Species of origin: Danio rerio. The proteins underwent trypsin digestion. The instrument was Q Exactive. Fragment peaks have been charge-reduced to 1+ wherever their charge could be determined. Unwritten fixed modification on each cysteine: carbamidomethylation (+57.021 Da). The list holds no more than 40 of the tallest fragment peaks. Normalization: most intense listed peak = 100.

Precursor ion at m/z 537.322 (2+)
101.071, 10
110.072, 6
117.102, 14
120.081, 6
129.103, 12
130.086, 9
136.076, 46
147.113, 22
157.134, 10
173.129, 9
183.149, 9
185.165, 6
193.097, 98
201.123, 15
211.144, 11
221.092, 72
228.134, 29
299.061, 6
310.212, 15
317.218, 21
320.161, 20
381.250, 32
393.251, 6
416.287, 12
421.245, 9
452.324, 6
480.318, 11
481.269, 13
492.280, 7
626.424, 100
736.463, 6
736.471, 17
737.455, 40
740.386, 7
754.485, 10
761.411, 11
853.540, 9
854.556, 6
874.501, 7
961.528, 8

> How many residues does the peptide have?
Length: 10 residues.

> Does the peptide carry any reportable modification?
Modifications to report: none.

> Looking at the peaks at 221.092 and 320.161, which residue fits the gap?
They sit 99.069 apart, and that matches valine (V) (residue mass 99.068).

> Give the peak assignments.
147.11 = y1, 317.22 = y3, 416.29 = y4, 626.42 = y6, 754.49 = y7, 221.09 = b2, 320.16 = b3, 129.10 = y1-H2O, 130.09 = y1-NH3, 737.46 = y7-NH3, 193.10 = a2, 183.15 = int(PL-CO), 211.14 = int(PL), 228.13 = int(VQ), 310.21 = int(PLV), 381.25 = int(PLVA), 480.32 = int(PLVAV), 101.07 = Q immonium, 136.08 = Y immonium

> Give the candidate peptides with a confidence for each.
1) GYVQPLVAVK (0.99)

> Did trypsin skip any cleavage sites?
The peptide contains none.

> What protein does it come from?
Sodium/potassium-transporting ATPase subunit beta (atp1b3a, Q8QHI1), residues 225 to 234.

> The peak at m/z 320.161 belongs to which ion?
m/z 320.161 is labelled b3, which refers to the first 3 residues (GYV), charge 1+.